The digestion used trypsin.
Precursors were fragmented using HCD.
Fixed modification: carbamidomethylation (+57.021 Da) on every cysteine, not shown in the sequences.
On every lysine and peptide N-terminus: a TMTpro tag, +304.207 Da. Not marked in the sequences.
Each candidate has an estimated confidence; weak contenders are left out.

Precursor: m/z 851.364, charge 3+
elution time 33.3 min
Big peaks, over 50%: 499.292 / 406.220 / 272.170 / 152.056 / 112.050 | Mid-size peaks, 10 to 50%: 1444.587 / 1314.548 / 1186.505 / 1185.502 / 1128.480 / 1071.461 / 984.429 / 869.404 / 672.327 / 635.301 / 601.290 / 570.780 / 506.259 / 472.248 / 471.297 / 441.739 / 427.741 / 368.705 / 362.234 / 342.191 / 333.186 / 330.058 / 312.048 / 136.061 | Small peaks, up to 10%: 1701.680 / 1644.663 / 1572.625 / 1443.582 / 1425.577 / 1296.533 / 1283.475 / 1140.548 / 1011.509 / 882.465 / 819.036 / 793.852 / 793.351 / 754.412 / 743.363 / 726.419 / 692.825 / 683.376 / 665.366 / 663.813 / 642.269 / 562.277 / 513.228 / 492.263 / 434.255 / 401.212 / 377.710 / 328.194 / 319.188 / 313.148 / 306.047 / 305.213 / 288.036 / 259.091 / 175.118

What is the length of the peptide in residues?
23 residues in total.

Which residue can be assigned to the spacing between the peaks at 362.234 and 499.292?
The difference is 137.058, which corresponds to histidine (H), residue mass 137.059.

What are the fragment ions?
175.118 y1, 259.091 internal EE, 272.170 y2, 305.213 tag ion, 313.148 internal PSAG, 333.186 b4-H2O++, 342.191 b4++, 362.234 b1, 368.705 b5-H2O++, 377.710 b5++, 401.212 y3, 406.220 b6++, 441.739 b7++, 471.297 a2, 472.248 y4, 499.292 b2, 506.259 b8++, 513.228 internal PSAGAE, 570.780 b9++, 601.290 y5, 635.301 b10++, 663.813 b11++, 665.366 b4-H2O, 672.327 y6, 683.376 b4, 726.419 a5, 743.363 y7, 754.412 b5, 793.351 b14++, 793.852 b14++ isotope, 869.404 y9-H3PO4, 882.465 b7, 984.429 y10-H3PO4, 1011.509 b8, 1071.461 y11-H3PO4, 1128.480 y12-H3PO4, 1140.548 b9, 1185.502 y13-H3PO4, 1186.505 y13-H3PO4 isotope, 1283.475 y13, 1314.548 y14-H3PO4, 1443.582 y15-H3PO4, 1444.587 y15-H3PO4 isotope, 1572.625 y16-H3PO4

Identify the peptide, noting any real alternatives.
- GHPSAGAEEEGGSDGS(+79.97)AAEAEPR [high, 99%]

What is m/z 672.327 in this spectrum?
The signal at m/z 672.327 is annotated y6: the last 6 residues (AEAEPR), charge 1+.